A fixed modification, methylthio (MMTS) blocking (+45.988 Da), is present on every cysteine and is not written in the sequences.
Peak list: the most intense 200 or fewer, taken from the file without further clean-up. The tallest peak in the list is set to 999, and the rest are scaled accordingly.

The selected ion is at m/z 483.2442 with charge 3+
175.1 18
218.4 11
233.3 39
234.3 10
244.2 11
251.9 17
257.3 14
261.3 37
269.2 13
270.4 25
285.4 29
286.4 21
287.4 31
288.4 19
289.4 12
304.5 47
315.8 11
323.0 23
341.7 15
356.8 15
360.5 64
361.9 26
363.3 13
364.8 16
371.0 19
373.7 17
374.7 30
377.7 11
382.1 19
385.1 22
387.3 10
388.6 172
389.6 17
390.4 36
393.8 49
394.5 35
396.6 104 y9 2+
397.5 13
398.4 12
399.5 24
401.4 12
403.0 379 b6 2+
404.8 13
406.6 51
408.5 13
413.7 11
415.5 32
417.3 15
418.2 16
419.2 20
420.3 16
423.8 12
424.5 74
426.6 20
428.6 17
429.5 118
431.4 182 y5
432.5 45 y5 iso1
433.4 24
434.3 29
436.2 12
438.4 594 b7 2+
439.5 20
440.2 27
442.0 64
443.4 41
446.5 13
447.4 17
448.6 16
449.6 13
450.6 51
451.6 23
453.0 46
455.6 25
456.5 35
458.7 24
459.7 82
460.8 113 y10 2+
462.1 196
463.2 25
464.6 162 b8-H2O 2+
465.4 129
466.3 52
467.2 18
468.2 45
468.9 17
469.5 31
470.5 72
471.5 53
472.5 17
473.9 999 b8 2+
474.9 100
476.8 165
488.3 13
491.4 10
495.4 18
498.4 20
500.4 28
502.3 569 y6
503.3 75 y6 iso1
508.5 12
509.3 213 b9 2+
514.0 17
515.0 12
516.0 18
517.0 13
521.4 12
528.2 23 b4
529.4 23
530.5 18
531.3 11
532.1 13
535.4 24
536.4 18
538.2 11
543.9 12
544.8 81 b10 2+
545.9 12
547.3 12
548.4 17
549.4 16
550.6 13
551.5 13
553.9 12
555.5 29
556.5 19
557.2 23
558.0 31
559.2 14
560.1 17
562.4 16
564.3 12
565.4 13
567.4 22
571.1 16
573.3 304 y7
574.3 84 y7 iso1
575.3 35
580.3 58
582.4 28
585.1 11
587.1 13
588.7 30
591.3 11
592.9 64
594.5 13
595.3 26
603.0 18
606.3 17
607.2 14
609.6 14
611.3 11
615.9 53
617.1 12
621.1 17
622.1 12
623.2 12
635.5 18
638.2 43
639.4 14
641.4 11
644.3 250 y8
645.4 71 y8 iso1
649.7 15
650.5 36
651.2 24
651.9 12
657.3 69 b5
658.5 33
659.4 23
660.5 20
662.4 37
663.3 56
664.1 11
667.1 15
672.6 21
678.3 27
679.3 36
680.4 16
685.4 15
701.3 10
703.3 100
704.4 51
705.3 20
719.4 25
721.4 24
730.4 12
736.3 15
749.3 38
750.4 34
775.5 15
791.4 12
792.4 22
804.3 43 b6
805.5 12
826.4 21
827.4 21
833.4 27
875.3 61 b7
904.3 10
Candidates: {"LREEEM(+15.99)AAAAAAAK": "very strong, 99%"}
Modified residues: oxidation on M6 | Chemical formula: C59H102N18O22S | Precursor error: -2.0 ppm | Intensity explained: 47% | Backbone bonds with an ion: 7 of 13 | Protein: Ribosomal protein L3 (BEMITA_LOCUS11336, A0A9P0AJ42) | Location: 399-412 | Precursor neutral mass: 1446.711 Da | Order not fixed by the main ion series: L1-E4, A11-K14

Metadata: The sample was prepared from Bemisia tabaci. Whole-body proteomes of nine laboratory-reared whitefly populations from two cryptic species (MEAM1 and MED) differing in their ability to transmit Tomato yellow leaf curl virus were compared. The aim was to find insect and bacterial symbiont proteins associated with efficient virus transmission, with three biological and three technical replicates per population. Adults ground in liquid nitrogen, TCA-acetone precipitation, urea solubilisation, DTT reduction, MMTS blocking, trypsin digestion, SPE desalting; nanoLC C18 on LTQ Orbitrap Velos, top-10 DDA, triplicate injections with blanks. Protease for the digest: trypsin. Spectra were acquired on LTQ Orbitrap Velos. Fragment masses are of low resolution, good to about 0.5 m/z.